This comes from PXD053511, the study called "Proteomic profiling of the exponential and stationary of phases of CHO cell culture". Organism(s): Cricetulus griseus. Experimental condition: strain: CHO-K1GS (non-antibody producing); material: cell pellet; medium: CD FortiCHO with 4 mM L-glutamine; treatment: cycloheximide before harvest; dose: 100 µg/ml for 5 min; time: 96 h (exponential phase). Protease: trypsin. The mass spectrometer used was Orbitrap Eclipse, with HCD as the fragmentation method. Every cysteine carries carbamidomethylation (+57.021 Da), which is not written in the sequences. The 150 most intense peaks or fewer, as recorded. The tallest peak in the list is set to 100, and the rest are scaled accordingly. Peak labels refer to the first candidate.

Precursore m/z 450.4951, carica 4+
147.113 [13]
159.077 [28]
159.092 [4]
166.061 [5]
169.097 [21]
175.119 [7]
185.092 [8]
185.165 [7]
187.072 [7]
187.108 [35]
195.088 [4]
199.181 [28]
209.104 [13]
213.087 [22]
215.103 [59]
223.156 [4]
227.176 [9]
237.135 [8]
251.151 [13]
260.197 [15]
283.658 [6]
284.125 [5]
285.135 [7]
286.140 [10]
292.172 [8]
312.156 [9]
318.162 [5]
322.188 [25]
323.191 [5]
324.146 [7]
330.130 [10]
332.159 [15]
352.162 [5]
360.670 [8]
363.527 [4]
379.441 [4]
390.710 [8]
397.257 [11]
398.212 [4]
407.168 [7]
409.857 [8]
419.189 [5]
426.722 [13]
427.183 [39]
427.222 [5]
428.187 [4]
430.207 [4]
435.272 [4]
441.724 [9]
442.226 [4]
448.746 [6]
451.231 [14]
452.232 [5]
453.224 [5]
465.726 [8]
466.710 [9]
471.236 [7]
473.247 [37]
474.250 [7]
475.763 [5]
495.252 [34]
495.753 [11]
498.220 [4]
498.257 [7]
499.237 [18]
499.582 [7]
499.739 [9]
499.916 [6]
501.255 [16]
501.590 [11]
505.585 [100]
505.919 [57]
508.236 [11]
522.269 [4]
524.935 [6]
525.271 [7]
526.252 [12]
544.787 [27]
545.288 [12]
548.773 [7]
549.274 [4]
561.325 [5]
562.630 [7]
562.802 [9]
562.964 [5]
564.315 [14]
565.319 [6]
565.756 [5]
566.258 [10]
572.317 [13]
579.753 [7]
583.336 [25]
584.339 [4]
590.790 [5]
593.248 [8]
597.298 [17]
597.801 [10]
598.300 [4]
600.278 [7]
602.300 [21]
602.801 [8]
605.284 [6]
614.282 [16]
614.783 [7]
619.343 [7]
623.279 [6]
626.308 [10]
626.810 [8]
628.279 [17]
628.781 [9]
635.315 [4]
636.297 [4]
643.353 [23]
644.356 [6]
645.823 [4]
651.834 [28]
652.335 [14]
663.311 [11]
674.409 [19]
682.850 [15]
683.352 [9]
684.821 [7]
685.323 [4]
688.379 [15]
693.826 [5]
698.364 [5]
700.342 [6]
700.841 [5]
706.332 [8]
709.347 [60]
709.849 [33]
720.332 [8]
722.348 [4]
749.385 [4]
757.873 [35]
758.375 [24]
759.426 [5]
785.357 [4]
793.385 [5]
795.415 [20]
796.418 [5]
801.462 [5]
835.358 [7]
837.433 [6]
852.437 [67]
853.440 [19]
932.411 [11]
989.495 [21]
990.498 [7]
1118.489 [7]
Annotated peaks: 175.119: y1 +R; 473.247: y4 +PNS; 572.317: y5 +V; 643.353: y6 +A; 390.710: y7++ +H; 837.433: y8 +G; 475.763: y9++ +L; 590.790: y11++ +DD; 626.308: y12++ +A; 682.850: y13++ +L; 501.255: y14+++ +H; 524.935: y15+++ +A; 562.630: y16+++ +L; 227.176: b2 +LL; 435.272: b4 +AH; 199.181: a2; 474.250: y4 iso1; 501.590: y14+++ iso1; 525.271: y15+++ iso1; 562.964: y16+++ iso1; 626.810: y12++ iso1; 644.356: y6 iso1; 683.352: y13++ iso1
Putative peptide: LLAHLADDLGHAVPNSR - very likely
Modifications: none
Elemental formula: C78H127N25O24
Calculated mass: 1797.9486 Da
Precursor mass error: +1.5 ppm
Intensity explained: 14%
Cleavages seen: 13 of 16
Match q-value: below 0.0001
Source protein: Large ribosomal subunit protein mL50 (Mrpl50, A0A3L7I2Z5)
Protein positions: 101-117
Residues whose order the peaks leave open: P14-S16
Apparently also in the isolation window: VDAPDVDVHGPDWHLK [z=4] - 147.113: y1; 215.103: b2; 260.197: y2; 286.140: b3; 397.257: y3; 498.220: b5; 583.336: y4; 698.364: y5; 795.415: y6; 852.437: y7; 989.495: y8